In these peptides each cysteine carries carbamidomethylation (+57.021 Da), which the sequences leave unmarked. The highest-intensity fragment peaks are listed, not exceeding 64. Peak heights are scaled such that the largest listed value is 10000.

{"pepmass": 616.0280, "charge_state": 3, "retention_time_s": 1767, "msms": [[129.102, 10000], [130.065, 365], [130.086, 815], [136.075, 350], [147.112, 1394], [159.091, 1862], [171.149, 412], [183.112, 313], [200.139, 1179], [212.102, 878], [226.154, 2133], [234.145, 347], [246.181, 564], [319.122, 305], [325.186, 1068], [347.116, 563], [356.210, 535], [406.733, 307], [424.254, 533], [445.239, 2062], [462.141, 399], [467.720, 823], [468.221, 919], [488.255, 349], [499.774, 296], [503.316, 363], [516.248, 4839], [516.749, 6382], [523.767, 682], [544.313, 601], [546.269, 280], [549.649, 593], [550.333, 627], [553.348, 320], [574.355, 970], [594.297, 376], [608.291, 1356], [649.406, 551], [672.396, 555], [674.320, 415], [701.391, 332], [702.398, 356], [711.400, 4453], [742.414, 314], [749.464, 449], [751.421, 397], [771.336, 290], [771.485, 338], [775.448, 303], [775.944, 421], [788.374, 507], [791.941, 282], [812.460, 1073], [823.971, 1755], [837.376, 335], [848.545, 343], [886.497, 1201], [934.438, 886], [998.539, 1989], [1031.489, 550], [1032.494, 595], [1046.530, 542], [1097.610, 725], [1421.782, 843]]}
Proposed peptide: AKPKPNIVWTHAGTVVK
Estimated confidence: confident
Not ruled out: nothing close
Mods: none
Elemental formula: C86H140N24O21
Calculated mass: 1845.0625 Da
Error: -0.2 ppm
Backbone bonds with an ion: 12 of 16
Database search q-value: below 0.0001
Neutral mass: 1845.062 Da
Order not shown by the fragments: A1-K2, P5-I7, G13-T14
Assignments: 147.112 = y1, 246.181 = y2, 503.316 = y5, 574.355 = y6, 356.210 = y7²⁺, 812.460 = y8, 406.733 = y8²⁺, 998.539 = y9, 499.774 = y9²⁺, 1097.610 = y10, 1421.782 = y13, 711.400 = y13²⁺, 775.448 = y14²⁺, 823.971 = y15²⁺, 549.649 = y15³⁺, 200.139 = b2, 749.464 = b7, 751.421 = b14²⁺, 129.102 = y1-H2O, 130.086 = y1-NH3, 702.398 = y13-H2O²⁺, 183.112 = b2-NH3, 742.414 = b14-H2O²⁺, 791.941 = b15-H2O²⁺, 325.186 = int. PNI, 424.254 = int. PNIV, 550.333 = int. PKPNI, 649.406 = int. PKPNIV, 159.091 = imm(W), 775.944 = y14²⁺ M+1

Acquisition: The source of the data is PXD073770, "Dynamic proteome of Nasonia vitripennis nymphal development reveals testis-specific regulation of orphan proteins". organism=Nasonia vitripennis. Peptides were produced with trypsin as the protease. Instrument for these spectra: Q Exactive HF.